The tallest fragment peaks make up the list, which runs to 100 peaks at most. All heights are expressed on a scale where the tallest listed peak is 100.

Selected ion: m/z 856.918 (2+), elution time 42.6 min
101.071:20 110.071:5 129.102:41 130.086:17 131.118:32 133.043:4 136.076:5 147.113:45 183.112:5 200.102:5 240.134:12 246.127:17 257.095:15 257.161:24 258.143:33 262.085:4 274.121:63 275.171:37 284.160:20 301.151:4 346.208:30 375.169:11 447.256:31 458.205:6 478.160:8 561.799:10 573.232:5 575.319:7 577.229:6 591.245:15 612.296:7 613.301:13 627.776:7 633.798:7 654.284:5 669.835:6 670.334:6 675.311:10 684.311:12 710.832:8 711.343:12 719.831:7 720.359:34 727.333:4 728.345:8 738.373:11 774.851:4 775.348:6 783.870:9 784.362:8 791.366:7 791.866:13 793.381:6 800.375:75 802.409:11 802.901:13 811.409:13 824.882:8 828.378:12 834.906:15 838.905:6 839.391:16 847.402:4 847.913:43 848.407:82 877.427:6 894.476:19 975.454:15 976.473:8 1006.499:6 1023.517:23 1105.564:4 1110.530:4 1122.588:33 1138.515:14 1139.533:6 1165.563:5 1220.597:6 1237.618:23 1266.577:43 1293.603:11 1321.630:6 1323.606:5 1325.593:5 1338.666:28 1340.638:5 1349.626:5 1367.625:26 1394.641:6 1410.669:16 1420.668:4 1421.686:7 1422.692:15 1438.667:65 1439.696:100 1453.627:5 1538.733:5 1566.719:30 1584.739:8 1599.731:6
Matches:
1. IC(cam)TTDVERYQTAQK	99%
Chemical formula: C71H117N21O26S; Calculated monoisotopic mass: 1711.8199 Da; Backbone bonds with an ion: 13 of 13; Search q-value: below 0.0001; Observed mass: 1711.821 Da; Order taken from the database: none
Explained peaks: imm. Q (101.071), y1-H2O (129.102), y1-NH3 (130.086), imm. C(cam) (133.043), imm. Y (136.076), y1 (147.113), int. AQ (200.102), a2 (246.127), y2-H2O (257.161), y2-NH3 (258.143), int. C(cam)T (262.085), b2 (274.121), y2 (275.171), int. QTA (301.151), y3 (346.208), b3 (375.169), y4 (447.256), b4-H2O (458.205), int. C(cam)TTD (478.160), y9^2 (561.799), b5-H2O (573.232), y5 (575.319), b5 (591.245), b10^2 (633.798), y11^2 (669.835), y11^2 iso1 (670.334), b11-H2O^2 (675.311), b11^2 (684.311), b12-H2O^2 (710.832), b12^2 (719.831), y12^2 (720.359), y6 (738.373), b13-H2O^2 (774.851), b13-NH3^2 (775.348), b13^2 (783.870), y13-H2O^2 (791.366), y13-NH3^2 (791.866), y13^2 (800.375), prec-H2O^2 (847.913), prec-NH3^2 (848.407), y7 (894.476), b8 (975.454), y8-NH3 (1006.499), y8 (1023.517), y9-NH3 (1105.564), a9 (1110.530), y9 (1122.588), b9 (1138.515), y10-NH3 (1220.597), y10 (1237.618), b10 (1266.577), y11-NH3 (1321.630), y11 (1338.666), b11-H2O (1349.626), b11 (1367.625), a12 (1410.669), y12-H2O (1421.686), y12-NH3 (1422.692), b12 (1438.667), y12 (1439.696), a13 (1538.733), b13 (1566.719), y13 (1599.731)

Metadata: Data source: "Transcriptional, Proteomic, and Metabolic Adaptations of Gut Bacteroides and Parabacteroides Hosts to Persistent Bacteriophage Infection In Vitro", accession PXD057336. Protease: trypsin. Fragment spectra were generated by HCD and measured on Orbitrap Exploris 480.